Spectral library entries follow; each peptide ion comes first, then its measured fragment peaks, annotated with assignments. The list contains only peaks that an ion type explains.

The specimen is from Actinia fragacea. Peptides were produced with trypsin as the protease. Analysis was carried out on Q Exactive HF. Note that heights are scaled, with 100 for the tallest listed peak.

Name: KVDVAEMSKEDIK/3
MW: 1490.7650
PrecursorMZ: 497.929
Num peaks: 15
102.0552 15 imm. E
104.0530 20 imm. M
129.1021 100 y1-H2O
130.0860 28 y1-NH3
147.1124 49 y1
260.1964 42 y2
373.1711 6 int KED
460.2019 6 int SKED
616.7924 5 b11 2+
625.3138 5 b6-NH3
642.3434 7 b6
719.3923 12 y6
850.4314 7 y7
979.4671 6 y8
1050.5042 6 y9
Conf.: confident

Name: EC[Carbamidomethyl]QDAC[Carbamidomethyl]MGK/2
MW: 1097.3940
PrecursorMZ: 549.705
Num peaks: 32
101.0709 39 imm. Q
102.0548 16 a1
104.0527 4 imm. M
129.1016 26 y1-H2O
130.0860 10 y1-NH3
133.0425 31 imm. C(cam)
147.1123 15 y1
186.1232 10 y2-H2O
204.1334 100 y2
232.0741 5 int AC[Carbamidomethyl]
244.0916 14 int QD
262.0850 9 a2
272.0685 68 b2-H2O
289.0950 16 int C[Carbamidomethyl]Q
290.0788 18 b2
315.1284 13 int QDA
335.1732 59 y3
347.0999 26 int DAC[Carbamidomethyl]
349.0983 10 int C[Carbamidomethyl]MG
396.1607 16 y7-H2O 2+
400.1261 17 b3-H2O
475.1584 7 int C[Carbamidomethyl]QDA
476.6672 5 y8-NH3 2+
485.1796 9 y8 2+
495.2030 51 y4
515.1531 30 b4-H2O
566.2393 63 y5
586.1874 12 b5-H2O
681.2659 94 y6
791.3125 16 y7-H2O
792.2972 75 y7-NH3
809.3242 46 y7
Conf.: confident